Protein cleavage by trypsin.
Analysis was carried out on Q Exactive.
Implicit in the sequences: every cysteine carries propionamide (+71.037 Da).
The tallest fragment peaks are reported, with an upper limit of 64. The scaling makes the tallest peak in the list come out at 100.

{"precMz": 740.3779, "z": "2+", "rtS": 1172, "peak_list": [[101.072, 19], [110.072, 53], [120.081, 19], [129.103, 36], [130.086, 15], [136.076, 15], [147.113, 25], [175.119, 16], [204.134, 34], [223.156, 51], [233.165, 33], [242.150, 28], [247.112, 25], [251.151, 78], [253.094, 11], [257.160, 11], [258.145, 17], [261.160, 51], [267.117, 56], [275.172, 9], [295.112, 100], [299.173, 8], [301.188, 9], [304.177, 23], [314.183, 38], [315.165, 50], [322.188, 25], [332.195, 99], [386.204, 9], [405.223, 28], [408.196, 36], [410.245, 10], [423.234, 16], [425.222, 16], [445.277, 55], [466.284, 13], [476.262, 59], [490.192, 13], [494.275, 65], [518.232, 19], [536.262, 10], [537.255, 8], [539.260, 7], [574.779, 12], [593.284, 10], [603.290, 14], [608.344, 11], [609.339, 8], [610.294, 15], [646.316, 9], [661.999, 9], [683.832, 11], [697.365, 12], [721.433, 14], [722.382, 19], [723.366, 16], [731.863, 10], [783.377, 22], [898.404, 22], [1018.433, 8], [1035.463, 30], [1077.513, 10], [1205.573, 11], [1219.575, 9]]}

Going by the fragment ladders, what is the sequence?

The precursor sits at m/z 740.3779 with charge 2+, so the neutral mass is 1478.741 Da.

y-ion ladder, read starting at the C-terminus, from H2O plus a proton (19.018):
y1 147.113: +128.095 = K
y2 275.172: +128.059 = Q
y? 646.316: +371.144 = a gap, not read here
y? 783.377: +137.061 = H
y? 898.404: +115.027 = D
y? 1035.463: +137.059 = H
y? 1219.575: +184.112 = tentatively A + L/I, order unknown
From the last y ion up to MH+: 260.17 = a gap, not read here

With a proton (1.007) as the starting point, the b ladder from the N-terminus reads:
b2 261.160: +260.153 = tentatively F + L/I, order unknown
b3 332.195: +71.035 = A
b4 445.277: +113.082 = L/I
b6 697.365: +252.088 = tentatively D + H, order unknown
b? 1077.513: +380.148 = a gap, not read here
b? 1205.573: +128.060 = Q
Going from the last b ion to the whole peptide (MH+ minus water): 256.16 = tentatively K + Q, order unknown

Across the two ladders, b 1077.513 to the complement of y 646.316: 243.07 = tentatively D + Q, or E + N, order unknown

These singly charged ions give only part of the sequence: [260.153 Da]ALHDH[243.07 Da]QQK. Any L could be I.

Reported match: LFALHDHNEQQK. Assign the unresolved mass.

260.153 Da is LF, whose residues add up to 260.152.
243.07 Da is NE, whose residues add up to 243.086.
Whole peptide: calculated 1478.727 Da, measured 1478.741.

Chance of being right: 0.90
Marked peaks: immonium Q 101.072 | immonium H 110.072 | immonium F 120.081 | y1-18 129.103 | y1-17 130.086 | y1 147.113 | int. LH-28 223.156 | a2 233.165 | int. LH 251.151 | int. HD 253.094 | y2-18 257.160 | y2-17 258.145 | b2 261.160 | y2 275.172 | b3-18 314.183 | int. ALH 322.188 | b3 332.195 | y3-17 386.204 | b4 445.277 | y8(2+) 518.232 | b9(2+) 539.260 | y9(2+) 574.779 | b10(2+) 603.290 | y10(2+) 610.294 | y5 646.316 | y11(2+) 683.832 | b6 697.365 | p-17(2+) 731.863 | y6 783.377 | y7 898.404 | y8-17 1018.433 | y8 1035.463 | b9 1077.513 | b10 1205.573 | y10 1219.575